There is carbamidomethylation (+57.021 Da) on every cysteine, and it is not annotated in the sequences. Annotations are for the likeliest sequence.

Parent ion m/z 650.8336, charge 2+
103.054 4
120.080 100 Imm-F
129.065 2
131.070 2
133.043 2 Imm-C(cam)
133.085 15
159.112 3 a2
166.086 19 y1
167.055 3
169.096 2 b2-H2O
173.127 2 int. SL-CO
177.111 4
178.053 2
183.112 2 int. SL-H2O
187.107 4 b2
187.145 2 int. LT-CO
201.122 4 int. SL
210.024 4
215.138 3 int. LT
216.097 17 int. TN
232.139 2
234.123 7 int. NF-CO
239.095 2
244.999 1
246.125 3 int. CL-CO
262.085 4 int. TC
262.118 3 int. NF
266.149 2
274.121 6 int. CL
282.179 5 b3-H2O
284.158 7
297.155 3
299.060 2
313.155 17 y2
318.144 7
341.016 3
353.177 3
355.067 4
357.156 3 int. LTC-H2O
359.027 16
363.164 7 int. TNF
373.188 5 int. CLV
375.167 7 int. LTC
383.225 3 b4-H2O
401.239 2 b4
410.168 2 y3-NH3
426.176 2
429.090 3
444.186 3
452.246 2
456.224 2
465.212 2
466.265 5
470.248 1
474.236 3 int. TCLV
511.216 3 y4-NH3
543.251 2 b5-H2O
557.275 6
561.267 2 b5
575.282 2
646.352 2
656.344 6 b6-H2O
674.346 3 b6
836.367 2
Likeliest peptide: VSLTCLVTNFF
Chance of being right: 99%
Modified residues: only the fixed ones; Calculated monoisotopic mass: 1299.6533 Da; Precursor mass error: -0.5 ppm; Explained intensity: 68%; Bond coverage: 6 of 10; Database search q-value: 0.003; Precursor neutral mass: 1299.653 Da; Termini: one end was not made by the enzyme

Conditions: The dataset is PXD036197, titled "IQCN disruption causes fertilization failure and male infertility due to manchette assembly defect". The sample under study is from Mus musculus. Conditions of this sample: strain: C57BL/6J; material: testis; time: 8 weeks of age; extract: calmodulin immunoprecipitation eluate. Cleavage enzyme: trypsin. The peptides were measured on Q Exactive HF. These are deconvoluted peaks, so an ion of higher charge, the precursor included, can appear at its 1+ m/z.